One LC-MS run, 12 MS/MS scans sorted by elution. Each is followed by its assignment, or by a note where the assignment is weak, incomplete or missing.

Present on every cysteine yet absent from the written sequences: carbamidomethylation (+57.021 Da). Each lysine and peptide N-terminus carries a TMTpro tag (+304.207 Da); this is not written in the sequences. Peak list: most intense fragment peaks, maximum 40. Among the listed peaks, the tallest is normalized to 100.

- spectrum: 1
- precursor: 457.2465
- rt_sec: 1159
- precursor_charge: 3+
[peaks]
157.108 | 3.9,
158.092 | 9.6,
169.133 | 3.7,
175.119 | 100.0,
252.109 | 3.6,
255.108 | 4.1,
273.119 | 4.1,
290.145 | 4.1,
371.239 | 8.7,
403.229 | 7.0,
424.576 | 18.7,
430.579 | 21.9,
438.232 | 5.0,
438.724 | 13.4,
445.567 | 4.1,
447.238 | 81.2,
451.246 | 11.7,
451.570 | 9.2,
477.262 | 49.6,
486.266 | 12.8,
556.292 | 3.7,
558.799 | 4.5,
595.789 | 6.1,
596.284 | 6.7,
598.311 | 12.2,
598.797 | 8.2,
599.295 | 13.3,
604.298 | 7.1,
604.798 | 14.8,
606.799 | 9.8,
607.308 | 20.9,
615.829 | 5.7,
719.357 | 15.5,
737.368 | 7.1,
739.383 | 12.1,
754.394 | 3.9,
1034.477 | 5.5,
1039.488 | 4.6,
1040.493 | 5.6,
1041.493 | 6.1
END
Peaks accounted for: 175.119 = y(1) +R | 290.145 = y(2) +D | 403.229 = y(3) +L | 486.266 = y(4) +T(-18.01) | 447.238 = y(7)^2 +HNR | 477.262 = b(2) +GD | 598.311 = b(8)^2 | 157.108 = y(1)-H2O | 158.092 = y(1)-NH3 | 273.119 = y(2)-NH3 | 739.383 = y(6)-NH3 | 438.232 = y(7)-H2O^2 | 438.724 = y(7)-NH3^2 | 451.246 = precursor-H2O^3 | 451.570 = precursor-NH3^3 | 252.109 = internal-HN
Assignment: GDHNRT(-18.01)LDR, probability 90%
Mass error: -0.5 ppm | Intensity explained: 62% | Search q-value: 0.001

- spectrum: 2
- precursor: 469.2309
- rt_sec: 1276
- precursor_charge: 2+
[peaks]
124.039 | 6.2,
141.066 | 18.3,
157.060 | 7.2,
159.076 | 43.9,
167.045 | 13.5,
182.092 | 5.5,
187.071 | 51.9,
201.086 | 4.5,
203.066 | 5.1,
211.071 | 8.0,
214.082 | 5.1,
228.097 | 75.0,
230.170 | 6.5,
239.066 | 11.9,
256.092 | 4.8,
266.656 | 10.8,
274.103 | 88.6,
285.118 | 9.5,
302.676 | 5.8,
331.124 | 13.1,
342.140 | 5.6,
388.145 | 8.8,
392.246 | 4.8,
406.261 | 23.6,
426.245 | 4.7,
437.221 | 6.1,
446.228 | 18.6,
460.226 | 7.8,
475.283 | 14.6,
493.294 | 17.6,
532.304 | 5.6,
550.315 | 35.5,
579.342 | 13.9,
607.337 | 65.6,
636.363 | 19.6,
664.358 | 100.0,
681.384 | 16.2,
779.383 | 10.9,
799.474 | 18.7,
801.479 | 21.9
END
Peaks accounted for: 159.076 = y(2) +S(-18.01)A | 274.103 = y(3) +D | 331.124 = y(4) +G | 388.145 = y(5) +G | 406.261 = b(1) +T | 493.294 = b(2) +S | 550.315 = b(3) +G | 607.337 = b(4) +G | 664.358 = b(5) +G | 779.383 = b(6) +D | 141.066 = y(2)-H2O | 256.092 = y(3)-H2O | 475.283 = b(2)-H2O | 532.304 = b(3)-H2O | 579.342 = a(4) | 636.363 = a(5) | 460.226 = precursor-H2O^2
Assignment: TSGGGDS(-18.01)A, probability 90%
Mass error: -0.1 ppm | Intensity explained: 60% | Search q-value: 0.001

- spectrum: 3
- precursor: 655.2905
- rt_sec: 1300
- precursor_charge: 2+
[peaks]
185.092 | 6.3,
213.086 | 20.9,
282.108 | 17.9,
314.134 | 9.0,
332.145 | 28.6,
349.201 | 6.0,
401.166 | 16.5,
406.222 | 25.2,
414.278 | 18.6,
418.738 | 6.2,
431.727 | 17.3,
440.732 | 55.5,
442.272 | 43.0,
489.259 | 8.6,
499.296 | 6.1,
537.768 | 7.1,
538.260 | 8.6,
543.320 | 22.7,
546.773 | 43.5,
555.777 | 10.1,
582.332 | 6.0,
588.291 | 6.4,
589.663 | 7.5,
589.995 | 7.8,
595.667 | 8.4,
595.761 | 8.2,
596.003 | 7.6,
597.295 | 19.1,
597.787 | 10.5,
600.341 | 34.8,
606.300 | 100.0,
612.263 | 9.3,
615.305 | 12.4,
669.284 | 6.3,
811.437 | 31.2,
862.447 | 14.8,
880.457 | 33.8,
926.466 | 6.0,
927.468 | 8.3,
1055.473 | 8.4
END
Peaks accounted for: 332.145 = y(3) +PDT | 442.272 = b(1) +H | 543.320 = b(2) +T | 600.341 = b(3) +G | 349.201 = b(4)^2 +P | 811.437 = b(5) +N | 406.222 = b(5)^2 | 595.761 = b(8)^2 +S(+79.97)PD | 314.134 = y(3)-H2O | 401.166 = y(4)-H3PO4 | 612.263 = y(6)-H3PO4 | 669.284 = y(7)-H3PO4 | 582.332 = b(3)-H2O | 880.457 = b(6)-H3PO4 | 440.732 = b(6)-H3PO4^2 | 489.259 = b(7)-H3PO4^2 | 546.773 = b(8)-H3PO4^2 | 414.278 = a(1) | 606.300 = precursor-H3PO4^2 | 185.092 = internal-PD-CO | 213.086 = internal-PD
Assignment: HTGPNS(+79.97)PDT, probability 99%
Mass error: -0.6 ppm | Intensity explained: 74% | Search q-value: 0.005

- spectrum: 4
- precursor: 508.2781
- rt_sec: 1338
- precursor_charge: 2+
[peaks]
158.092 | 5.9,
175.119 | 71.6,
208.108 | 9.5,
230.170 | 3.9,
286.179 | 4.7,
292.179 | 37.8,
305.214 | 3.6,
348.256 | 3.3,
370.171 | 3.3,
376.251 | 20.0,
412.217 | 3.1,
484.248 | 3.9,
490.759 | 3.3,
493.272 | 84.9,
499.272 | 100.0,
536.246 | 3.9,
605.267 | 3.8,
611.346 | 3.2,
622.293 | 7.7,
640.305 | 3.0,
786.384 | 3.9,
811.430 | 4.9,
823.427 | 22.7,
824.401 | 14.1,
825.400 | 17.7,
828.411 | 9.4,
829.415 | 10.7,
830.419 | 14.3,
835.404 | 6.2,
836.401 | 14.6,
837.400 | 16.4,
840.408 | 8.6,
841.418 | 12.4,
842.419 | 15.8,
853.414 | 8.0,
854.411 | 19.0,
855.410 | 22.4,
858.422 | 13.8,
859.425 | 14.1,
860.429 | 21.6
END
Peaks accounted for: 175.119 = y(1) +R | 484.248 = y(4) +PPD | 640.305 = y(6) +SS(-18.01) | 376.251 = b(1) +A | 158.092 = y(1)-NH3 | 370.171 = y(3)-NH3 | 536.246 = y(5)-NH3 | 622.293 = y(6)-H2O | 611.346 = b(4)-H2O | 823.427 = b(6)-H2O | 348.256 = a(1) | 499.272 = precursor-H2O^2 | 305.214 = tag ion
Assignment: ASS(-18.01)PPDR, probability 70% or AS(-18.01)SPPDR, probability 20%

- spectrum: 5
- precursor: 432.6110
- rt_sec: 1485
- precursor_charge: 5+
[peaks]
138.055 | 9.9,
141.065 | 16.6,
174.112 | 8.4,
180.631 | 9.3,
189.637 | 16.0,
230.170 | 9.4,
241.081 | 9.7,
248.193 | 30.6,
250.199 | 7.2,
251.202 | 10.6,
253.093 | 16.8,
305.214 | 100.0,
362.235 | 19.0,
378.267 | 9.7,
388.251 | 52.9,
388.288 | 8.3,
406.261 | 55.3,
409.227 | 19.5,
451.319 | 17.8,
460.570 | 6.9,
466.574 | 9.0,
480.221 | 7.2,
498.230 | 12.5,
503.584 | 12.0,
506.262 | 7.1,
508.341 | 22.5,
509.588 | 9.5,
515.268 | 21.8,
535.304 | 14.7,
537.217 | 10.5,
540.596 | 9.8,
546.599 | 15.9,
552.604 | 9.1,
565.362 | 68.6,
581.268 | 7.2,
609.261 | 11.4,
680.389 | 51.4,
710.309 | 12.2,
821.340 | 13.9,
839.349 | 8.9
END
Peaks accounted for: 451.319 = y(1) +K | 508.341 = y(2) +G | 565.362 = y(3) +G | 680.389 = y(4) +D | 409.227 = y(5)^2 +H | 515.268 = y(7)^2 +PN(+0.98) | 406.261 = b(1) +T | 535.304 = b(2) +E | 506.262 = y(7)-H2O^2 | 378.267 = a(1) | 305.214 = tag ion
Assignment: TEEERT(+79.97)PN(+0.98)HDGGK, probability 90%
Mass error: -0.1 ppm | Intensity explained: 51%

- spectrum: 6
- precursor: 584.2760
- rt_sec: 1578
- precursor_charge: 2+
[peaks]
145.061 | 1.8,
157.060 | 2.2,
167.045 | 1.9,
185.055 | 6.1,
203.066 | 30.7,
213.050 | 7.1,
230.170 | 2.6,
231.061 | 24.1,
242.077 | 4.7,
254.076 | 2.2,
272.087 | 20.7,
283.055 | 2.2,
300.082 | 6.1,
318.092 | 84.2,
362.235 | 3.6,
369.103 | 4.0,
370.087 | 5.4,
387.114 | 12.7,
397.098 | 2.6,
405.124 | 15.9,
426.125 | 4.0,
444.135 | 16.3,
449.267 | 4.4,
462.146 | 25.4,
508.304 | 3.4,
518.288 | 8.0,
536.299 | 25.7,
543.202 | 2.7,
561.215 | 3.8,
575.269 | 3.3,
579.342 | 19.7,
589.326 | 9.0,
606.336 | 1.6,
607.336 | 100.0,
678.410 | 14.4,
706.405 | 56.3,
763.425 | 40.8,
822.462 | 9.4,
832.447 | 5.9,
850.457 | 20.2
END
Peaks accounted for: 203.066 = y(2) +S(-18.01)D | 318.092 = y(3) +D | 405.124 = y(4) +S | 462.146 = y(5) +G | 561.215 = y(6) +V | 362.235 = b(1) +G | 449.267 = b(2) +S | 536.299 = b(3) +S | 607.336 = b(4) +A | 706.405 = b(5) +V | 763.425 = b(6) +G | 850.457 = b(7) +S | 185.055 = y(2)-H2O | 300.082 = y(3)-H2O | 387.114 = y(4)-H2O | 444.135 = y(5)-H2O | 543.202 = y(6)-H2O | 518.288 = b(3)-H2O | 589.326 = b(4)-H2O | 832.447 = b(7)-H2O | 508.304 = a(3) | 579.342 = a(4) | 678.410 = a(5) | 822.462 = a(7) | 575.269 = precursor-H2O^2 | 145.061 = internal-GS | 254.076 = internal-SDS(-18.01)-H2O | 272.087 = internal-SDS(-18.01)
Assignment: GSSAVGSDS(-18.01)D, probability 85% or something else, probability 15%
Mass error: -0.1 ppm | Intensity explained: 90% | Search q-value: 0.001

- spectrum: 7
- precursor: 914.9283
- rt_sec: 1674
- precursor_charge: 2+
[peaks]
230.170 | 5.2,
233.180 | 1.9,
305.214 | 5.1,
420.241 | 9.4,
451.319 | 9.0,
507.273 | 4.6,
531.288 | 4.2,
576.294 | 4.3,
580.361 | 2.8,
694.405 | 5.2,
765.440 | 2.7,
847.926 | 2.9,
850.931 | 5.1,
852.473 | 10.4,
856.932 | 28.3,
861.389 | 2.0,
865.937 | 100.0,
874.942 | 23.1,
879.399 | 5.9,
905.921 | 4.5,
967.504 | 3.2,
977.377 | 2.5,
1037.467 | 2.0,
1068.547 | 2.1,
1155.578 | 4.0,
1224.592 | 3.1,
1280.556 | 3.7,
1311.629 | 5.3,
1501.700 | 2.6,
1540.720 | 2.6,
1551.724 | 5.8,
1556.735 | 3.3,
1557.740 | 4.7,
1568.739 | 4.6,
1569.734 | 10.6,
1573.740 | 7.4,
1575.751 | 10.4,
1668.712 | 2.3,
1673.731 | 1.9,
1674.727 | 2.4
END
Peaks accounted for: 451.319 = y(1) +K | 580.361 = y(2) +E | 694.405 = y(3) +N | 765.440 = y(4) +A | 852.473 = y(5) +S | 967.504 = y(6) +D | 1068.547 = y(7) +T | 1155.578 = y(8) +S | 420.241 = b(1) +D | 507.273 = b(2) +S | 977.377 = b(6) | 1224.592 = y(9)-H3PO4 | 1311.629 = y(10)-H3PO4 | 576.294 = b(3)-H3PO4 | 879.399 = b(6)-H3PO4 | 1037.467 = b(8)-H3PO4 | 1280.556 = b(10)-H3PO4 | 865.937 = precursor-H3PO4^2 | 905.921 = precursor-H2O^2 | 305.214 = tag ion
Assignment: DSS(+79.97)STDSANEK, probability 95%
Mass error: +2.0 ppm | Intensity explained: 59%

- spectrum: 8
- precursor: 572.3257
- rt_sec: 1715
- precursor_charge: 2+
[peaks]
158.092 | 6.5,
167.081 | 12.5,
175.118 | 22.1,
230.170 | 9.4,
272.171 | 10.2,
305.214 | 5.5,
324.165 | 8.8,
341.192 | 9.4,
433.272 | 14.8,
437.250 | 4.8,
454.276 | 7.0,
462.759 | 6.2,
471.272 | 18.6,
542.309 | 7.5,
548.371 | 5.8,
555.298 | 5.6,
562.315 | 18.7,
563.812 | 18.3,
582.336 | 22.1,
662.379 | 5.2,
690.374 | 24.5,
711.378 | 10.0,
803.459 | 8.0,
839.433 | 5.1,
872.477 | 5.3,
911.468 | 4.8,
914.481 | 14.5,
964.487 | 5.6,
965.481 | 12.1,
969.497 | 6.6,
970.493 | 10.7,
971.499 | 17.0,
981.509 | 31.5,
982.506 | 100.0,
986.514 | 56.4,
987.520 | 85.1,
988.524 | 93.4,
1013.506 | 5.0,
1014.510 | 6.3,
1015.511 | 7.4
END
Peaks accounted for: 175.118 = y(1) +R | 272.171 = y(2) +P | 341.192 = y(3) +S(-18.01) | 454.276 = y(4) +L | 582.336 = y(5) +Q | 711.378 = y(6) +E | 433.272 = b(1) +Q | 562.315 = b(2) +E | 690.374 = b(3) +Q | 803.459 = b(4) +L | 872.477 = b(5) +S(-18.01) | 158.092 = y(1)-NH3 | 324.165 = y(3)-NH3 | 437.250 = y(4)-NH3 | 662.379 = a(3) | 563.812 = precursor-NH3^2 | 305.214 = tag ion
Assignment: QEQLS(-18.01)PR, probability 90%
Mass error: -0.0 ppm | Intensity explained: 28% | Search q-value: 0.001

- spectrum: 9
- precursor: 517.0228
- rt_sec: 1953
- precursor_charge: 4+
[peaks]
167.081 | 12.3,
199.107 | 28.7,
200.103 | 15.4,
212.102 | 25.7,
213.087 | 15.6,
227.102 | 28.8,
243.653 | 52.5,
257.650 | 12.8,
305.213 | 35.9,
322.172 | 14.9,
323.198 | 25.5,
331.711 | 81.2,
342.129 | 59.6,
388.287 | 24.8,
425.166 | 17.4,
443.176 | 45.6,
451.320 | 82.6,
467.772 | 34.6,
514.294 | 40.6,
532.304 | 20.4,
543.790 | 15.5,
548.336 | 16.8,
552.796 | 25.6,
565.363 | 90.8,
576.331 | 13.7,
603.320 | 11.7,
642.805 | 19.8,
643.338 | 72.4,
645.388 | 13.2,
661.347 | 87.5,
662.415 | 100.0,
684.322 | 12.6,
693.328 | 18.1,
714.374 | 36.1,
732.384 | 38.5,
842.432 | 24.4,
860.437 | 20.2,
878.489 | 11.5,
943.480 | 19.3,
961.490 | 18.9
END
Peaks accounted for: 451.320 = y(1) +K | 565.363 = y(2) +N | 662.415 = y(3) +P | 331.711 = y(3)^2 | 878.489 = y(5) +DT | 552.796 = y(7)^2 +PE | 603.320 = y(8)^2 +T | 532.304 = b(3) +S(-18.01)SA | 661.347 = b(4) +E | 732.384 = b(5) +A | 860.437 = b(6) +Q | 961.490 = b(7) +T | 548.336 = y(2)-NH3 | 645.388 = y(3)-NH3 | 323.198 = y(3)-NH3^2 | 543.790 = y(7)-H2O^2 | 514.294 = b(3)-H2O | 643.338 = b(4)-H2O | 714.374 = b(5)-H2O | 842.432 = b(6)-H2O | 943.480 = b(7)-H2O | 199.107 = internal-TP | 200.103 = internal-AQ | 212.102 = internal-PN | 227.102 = internal-PE | 342.129 = internal-PED | 443.176 = internal-TPED | 305.213 = tag ion
Assignment: S(-18.01)SAEAQTPEDTPNK, probability 45% or SS(-18.01)AEAQTPEDTPNK, probability 45%

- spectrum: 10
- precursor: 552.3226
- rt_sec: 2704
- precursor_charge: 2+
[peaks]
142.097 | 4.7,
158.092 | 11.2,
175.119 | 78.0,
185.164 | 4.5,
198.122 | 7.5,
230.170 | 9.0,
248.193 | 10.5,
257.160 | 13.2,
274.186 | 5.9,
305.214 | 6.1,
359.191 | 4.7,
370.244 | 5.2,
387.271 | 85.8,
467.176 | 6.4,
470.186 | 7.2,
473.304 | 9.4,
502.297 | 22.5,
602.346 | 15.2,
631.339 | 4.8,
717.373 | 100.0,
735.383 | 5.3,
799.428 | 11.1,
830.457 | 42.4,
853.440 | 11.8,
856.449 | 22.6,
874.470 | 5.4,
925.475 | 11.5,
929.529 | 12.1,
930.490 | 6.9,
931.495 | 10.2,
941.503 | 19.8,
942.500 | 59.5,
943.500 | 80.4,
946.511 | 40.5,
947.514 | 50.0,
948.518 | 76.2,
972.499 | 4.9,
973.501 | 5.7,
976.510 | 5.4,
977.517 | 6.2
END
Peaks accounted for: 175.119 = y(1) +R | 274.186 = y(2) +V | 387.271 = y(3) +L | 502.297 = y(4) +D | 631.339 = y(5) +E | 473.304 = b(2) +S(-18.01)V | 602.346 = b(3) +E | 717.373 = b(4) +D | 830.457 = b(5) +L | 929.529 = b(6) +V | 158.092 = y(1)-NH3 | 257.160 = y(2)-NH3 | 370.244 = y(3)-NH3 | 305.214 = tag ion
Assignment: S(-18.01)VEDLVR, probability 85% or something else, probability 15%
Mass error: -0.1 ppm | Intensity explained: 46% | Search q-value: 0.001

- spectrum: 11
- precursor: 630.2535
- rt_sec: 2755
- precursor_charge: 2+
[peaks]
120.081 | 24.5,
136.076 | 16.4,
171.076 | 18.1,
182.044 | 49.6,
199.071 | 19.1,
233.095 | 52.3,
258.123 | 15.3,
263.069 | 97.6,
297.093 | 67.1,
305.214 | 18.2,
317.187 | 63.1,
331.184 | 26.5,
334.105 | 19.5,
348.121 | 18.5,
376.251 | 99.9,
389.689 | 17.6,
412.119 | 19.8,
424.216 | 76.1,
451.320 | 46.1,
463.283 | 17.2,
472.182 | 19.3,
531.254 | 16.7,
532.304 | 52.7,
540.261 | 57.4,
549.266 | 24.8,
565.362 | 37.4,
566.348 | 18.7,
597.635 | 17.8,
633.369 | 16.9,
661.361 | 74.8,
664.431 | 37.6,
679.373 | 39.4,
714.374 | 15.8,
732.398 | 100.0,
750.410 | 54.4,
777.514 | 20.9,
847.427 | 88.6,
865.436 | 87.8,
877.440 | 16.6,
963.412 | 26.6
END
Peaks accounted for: 297.093 = y(2) +M(+15.99)M | 412.119 = y(3) +D | 376.251 = b(1) +A | 463.283 = b(2) +S | 963.412 = b(6) | 233.095 = y(2)-CH4SO | 348.121 = y(3)-CH4SO | 532.304 = b(3)-H3PO4 | 679.373 = b(4)-H3PO4 | 750.410 = b(5)-H3PO4 | 865.436 = b(6)-H3PO4 | 334.105 = internal-ADM(+15.99) | 120.081 = imm. F | 305.214 = tag ion
Assignment: ASS(+79.97)FADM(+15.99)M, probability 70% or ASS(+79.97)FADMM(+15.99), probability 25%

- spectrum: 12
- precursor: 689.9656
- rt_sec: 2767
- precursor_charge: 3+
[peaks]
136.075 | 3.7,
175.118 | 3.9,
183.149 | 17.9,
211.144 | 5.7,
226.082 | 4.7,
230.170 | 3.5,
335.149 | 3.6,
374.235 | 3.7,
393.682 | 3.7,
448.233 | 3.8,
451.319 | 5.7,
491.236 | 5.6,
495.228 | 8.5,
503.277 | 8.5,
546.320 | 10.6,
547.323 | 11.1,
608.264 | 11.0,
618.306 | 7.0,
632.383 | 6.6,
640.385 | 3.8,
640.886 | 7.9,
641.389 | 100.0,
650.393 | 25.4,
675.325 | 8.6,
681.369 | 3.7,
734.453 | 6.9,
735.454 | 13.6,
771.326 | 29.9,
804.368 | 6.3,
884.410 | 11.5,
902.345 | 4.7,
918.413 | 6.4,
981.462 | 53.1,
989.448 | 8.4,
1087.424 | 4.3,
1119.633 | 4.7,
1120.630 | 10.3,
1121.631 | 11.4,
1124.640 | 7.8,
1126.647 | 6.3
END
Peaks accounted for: 175.118 = y(1) +R | 335.149 = y(2) +C | 448.233 = y(3) +I | 608.264 = y(4) +C | 771.326 = y(5) +Y | 884.410 = y(6) +I | 981.462 = y(7) +P | 491.236 = y(7)^2 | 902.345 = b(5) | 1087.424 = b(7) +NA | 503.277 = b(2)-H3PO4 | 618.306 = b(3)-H3PO4 | 675.325 = b(4)-H3PO4 | 804.368 = b(5)-H3PO4 | 918.413 = b(6)-H3PO4 | 989.448 = b(7)-H3PO4 | 136.075 = imm. Y
Assignment: S(+79.97)EN(+0.98)GENAPIYCICR, probability 90%
Mass error: -0.7 ppm | Intensity explained: 39%

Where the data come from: This sample is of Homo sapiens origin. Recorded for this sample: run type: fraction series; extract: Fe-NTA phosphopeptide enrichment; fraction: 7. Enzyme: trypsin. The instrument was Orbitrap Ascend, and the fragmentation method was HCD.